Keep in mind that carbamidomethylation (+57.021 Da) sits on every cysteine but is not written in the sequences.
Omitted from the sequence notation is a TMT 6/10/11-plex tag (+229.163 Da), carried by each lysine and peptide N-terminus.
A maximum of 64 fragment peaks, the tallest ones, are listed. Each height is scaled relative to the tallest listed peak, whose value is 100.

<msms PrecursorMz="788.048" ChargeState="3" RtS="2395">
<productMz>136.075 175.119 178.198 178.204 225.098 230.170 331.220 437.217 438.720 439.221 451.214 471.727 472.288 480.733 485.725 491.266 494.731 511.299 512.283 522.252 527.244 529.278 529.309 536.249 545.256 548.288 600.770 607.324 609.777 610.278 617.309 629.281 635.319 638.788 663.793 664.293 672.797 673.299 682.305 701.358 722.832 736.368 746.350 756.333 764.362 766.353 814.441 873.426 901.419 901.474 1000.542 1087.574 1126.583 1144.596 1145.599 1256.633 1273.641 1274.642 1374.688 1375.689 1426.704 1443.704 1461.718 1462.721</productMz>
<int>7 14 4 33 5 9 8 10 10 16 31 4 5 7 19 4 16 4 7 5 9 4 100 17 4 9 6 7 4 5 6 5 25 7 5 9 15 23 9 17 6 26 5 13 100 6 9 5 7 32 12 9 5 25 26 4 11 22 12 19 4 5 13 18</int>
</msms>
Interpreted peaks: [(175.119, "y1 +R"), (472.288, "y4 +PLS"), (529.309, "y5 +G"), (701.358, "y7 +GD"), (814.441, "y8 +L"), (901.474, "y9 +S"), (1000.542, "y10 +V"), (1087.574, "y11 +S"), (1144.596, "y12 +G"), (1273.641, "y13 +E"), (1374.688, "y14 +T"), (1461.718, "y15 +S"), (491.266, "b3 +SSS"), (548.288, "b4 +G"), (635.319, "b5 +S"), (764.362, "b6 +E"), (901.419, "b7 +H"), (451.214, "b7^2"), (494.731, "b8^2 +S"), (545.256, "b9^2 +T"), (609.777, "b10^2 +E"), (511.299, "y5-H2O"), (512.283, "y5-NH3"), (1126.583, "y12-H2O"), (1443.704, "y15-H2O"), (617.309, "b5-H2O"), (746.350, "b6-H2O"), (485.725, "b8-H2O^2"), (536.249, "b9-H2O^2"), (600.770, "b10-H2O^2"), (629.281, "b11-H2O^2"), (672.797, "b12-H2O^2"), (607.324, "a5"), (736.368, "a6"), (873.426, "a7"), (225.098, "internal HS"), (230.170, "whole tag"), (610.278, "b10^2 M+1"), (673.299, "b12-H2O^2 M+1"), (1145.599, "y12 M+1"), (1375.689, "y14 M+1"), (1462.721, "y15 M+1")]
Possible sequences:
* SSSGSEHSTEGSVSLGDGPLSR, high, 99%
Modifications: only the fixed ones
Calculated mass: 2361.1247 Da
Matched intensity: 78%
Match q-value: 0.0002
Protein: La-related protein 4 (Larp4, Q8BWW4)
Organism: Mus musculus
Precursor neutral mass: 2361.122 Da

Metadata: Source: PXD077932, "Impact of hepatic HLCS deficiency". The specimen is from Mus musculus. Sample details: run type: fraction series; material: liver; genotype: Hlcs floxed; time: 24 h fasted; tmt mix: eGFP-injected control and iCre-injected Hlcs liver knockout; fraction: 11. The proteins were cleaved with trypsin. Spectra from Orbitrap Fusion Lumos, fragmentation method HCD.